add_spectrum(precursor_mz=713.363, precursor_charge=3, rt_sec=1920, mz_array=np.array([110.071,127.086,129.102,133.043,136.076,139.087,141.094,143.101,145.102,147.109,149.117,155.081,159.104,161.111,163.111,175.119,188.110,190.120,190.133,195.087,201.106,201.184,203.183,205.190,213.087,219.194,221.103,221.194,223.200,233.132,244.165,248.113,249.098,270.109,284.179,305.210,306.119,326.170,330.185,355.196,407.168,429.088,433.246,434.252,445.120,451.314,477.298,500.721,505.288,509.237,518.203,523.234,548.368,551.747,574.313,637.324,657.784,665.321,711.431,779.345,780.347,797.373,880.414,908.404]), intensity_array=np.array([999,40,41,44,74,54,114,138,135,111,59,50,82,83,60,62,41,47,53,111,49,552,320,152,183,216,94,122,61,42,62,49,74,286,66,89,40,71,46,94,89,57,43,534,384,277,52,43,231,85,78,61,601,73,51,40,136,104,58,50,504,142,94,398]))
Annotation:
* 451.314 = y(1)
* 548.368 = y(2)
* 711.431 = y(3)
* 434.252 = b(1)
* 505.288 = b(2)
* 665.321 = b(3)
* 780.347 = b(4)
* 908.404 = b(5)
* 523.234 = b(6)++
* 551.747 = b(7)++
* 657.784 = b(9)++
* 477.298 = a(2)
* 637.324 = a(3)
* 880.414 = a(5)
* 127.086 = int. GP-CO
* 155.081 = int. GP
* 195.087 = int. HG
* 213.087 = int. PD
* 270.109 = int. GPD
* 326.170 = int. PDI
* 407.168 = int. HGPD
* 110.071 = imm H
* 133.043 = imm C(cam)
* 136.076 = imm Y
* 305.210 = cleaved tag
Shortlist:
  [iTRAQ8plex]-EAC[Carbamidomethyl]DQHGPDIYPK[iTRAQ8plex] (0.99)
Modifications: an iTRAQ 8-plex tag on the N-terminus, carbamidomethylation on C3 and an iTRAQ 8-plex tag on K13; Formula: C79[13C]14H144N24[15N]2O29S; Theoretical neutral mass: 2137.0724 Da; Bond coverage: 11 of 12

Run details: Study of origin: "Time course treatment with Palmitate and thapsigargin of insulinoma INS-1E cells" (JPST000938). The sample material stems from Rattus rattus. Sample conditions: material: INS-1E insulinoma cells; strain: INS-1E. For digestion, trypsin was used. MS/MS on LTQ Orbitrap Velos, fragmentation by HCD.